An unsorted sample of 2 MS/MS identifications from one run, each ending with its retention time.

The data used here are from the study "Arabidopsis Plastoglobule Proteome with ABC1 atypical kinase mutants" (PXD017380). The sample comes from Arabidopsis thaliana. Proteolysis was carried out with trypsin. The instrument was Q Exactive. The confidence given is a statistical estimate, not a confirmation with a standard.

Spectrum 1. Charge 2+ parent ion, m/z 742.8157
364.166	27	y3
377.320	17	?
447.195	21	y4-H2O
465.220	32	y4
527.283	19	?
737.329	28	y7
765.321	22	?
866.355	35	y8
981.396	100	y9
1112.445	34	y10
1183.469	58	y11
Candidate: GIMAMDESNATC(+57.02)GK, probability 99%
Eluted at 28.9 min

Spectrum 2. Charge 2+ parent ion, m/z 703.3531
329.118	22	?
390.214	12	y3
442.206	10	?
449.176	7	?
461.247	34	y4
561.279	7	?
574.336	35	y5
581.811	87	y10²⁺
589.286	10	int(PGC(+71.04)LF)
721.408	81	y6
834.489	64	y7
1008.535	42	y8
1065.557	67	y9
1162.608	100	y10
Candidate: ENPGC(+71.04)LFIATNR, probability 90%
Eluted at 33.9 min